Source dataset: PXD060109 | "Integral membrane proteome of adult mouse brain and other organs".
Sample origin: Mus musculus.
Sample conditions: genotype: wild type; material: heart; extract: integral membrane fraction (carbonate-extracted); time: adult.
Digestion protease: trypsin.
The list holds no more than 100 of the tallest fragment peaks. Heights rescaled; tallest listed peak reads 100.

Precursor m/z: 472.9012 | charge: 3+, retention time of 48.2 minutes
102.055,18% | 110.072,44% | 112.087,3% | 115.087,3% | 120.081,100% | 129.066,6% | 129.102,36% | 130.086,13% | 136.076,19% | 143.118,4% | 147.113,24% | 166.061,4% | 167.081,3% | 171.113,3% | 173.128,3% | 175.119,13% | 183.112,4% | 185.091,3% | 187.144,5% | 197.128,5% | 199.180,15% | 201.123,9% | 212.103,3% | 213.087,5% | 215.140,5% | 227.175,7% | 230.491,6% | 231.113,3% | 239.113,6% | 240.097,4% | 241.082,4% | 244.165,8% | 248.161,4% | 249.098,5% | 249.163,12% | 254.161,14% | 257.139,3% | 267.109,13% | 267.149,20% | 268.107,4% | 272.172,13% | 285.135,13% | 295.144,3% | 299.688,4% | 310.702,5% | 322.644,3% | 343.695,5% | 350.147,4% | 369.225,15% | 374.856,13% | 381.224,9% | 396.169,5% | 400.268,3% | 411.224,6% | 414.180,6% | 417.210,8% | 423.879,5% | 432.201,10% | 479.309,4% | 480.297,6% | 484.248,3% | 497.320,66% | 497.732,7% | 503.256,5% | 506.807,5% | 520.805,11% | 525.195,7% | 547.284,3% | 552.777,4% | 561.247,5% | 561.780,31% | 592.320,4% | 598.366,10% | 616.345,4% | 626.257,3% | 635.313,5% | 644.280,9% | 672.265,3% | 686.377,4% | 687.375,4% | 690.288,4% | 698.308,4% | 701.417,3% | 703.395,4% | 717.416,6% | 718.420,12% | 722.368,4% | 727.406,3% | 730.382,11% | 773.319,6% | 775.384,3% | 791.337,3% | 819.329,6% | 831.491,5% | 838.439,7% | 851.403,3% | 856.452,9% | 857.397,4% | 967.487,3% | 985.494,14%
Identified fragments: 147.11 is y1 +K, 244.17 is y2 +P, 400.27 is y3 +R, 497.32 is y4 +P, 249.16 is y4^2+, 598.37 is y5 +T, 299.69 is y5^2+, 727.41 is y6 +E, 856.45 is y7 +T[+27.9949], 985.49 is y8 +E, 561.78 is y9^2+ +H, 374.86 is y9^3+, 635.31 is y10^2+ +F, 423.88 is y10^3+, 295.14 is b2 +FF, 432.20 is b3 +H, 561.25 is b4 +E, 690.29 is b5 +T[+27.9949], 819.33 is b6 +E, 129.10 is y1-H2O, 130.09 is y1-NH3, 479.31 is y4-H2O, 480.30 is y4-NH3, 838.44 is y7-H2O, 967.49 is y8-H2O, 484.25 is y8-H2O^2+, 552.78 is y9-H2O^2+, 267.15 is a2, 791.34 is a6, 239.11 is int(HE-CO), 249.10 is int(HE-H2O), 254.16 is int(PR), 257.14 is int(FH-CO), 267.11 is int(HE), 285.14 is int(FH), 396.17 is int(FHE-H2O), 414.18 is int(FHE), 525.20 is int(HET[+27.9949]E), 102.06 is imm(E), 110.07 is imm(H), 112.09 is imm(R-NH3), 120.08 is imm(F)
ID: FFHET[+27.9949]ETPRPK (high, 90%)
Error: -1.1 ppm
Cleavages seen: 10 of 10
Protein match: NADH dehydrogenase [ubiquinone] 1 alpha subcomplex subunit 6 (Ndufa6, Q9CQZ5)
Residues: 109-119
Protein's organism: Mus musculus
Order not shown by the fragments: none